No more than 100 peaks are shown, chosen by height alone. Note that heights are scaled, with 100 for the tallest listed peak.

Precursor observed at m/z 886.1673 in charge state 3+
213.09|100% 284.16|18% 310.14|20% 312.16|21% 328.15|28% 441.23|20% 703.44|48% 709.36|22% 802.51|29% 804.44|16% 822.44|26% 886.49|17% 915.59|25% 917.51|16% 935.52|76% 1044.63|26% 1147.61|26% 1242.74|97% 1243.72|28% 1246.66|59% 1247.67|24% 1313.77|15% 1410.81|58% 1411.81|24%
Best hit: APDGTPGIIIPDVPAPTEIVTQTLIK - good
Formula: C121H202N28O38
Calculated monoisotopic mass: 2655.4735 Da
Backbone bonds with an ion: 11 of 25
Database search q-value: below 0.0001
Stretches of unproven order: A1-I8, P11-D12, P16-T17, T21-K26
Ions assigned: internal-PD at 213.09, y11 at 1242.74, b10 at 935.52, b13 at 1246.66, y13 at 1410.81, y6 at 703.44, y7 at 802.51, internal-PTE at 328.15, y9 at 1044.63, b12 at 1147.61, b9 at 822.44, y8 at 915.59, b13 iso1 at 1247.67, y13 iso1 at 1411.81, b8 at 709.36, internal-PDV at 312.16, internal-PTEI at 441.23, internal-PTE-H2O at 310.14, b10-H2O at 917.51, b9-H2O at 804.44, y12 at 1313.77

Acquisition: The sample originates from Microbacterium sp. The sample: strain: Viu2A. Digest: trypsin. Acquisition instrument: Q Exactive HF.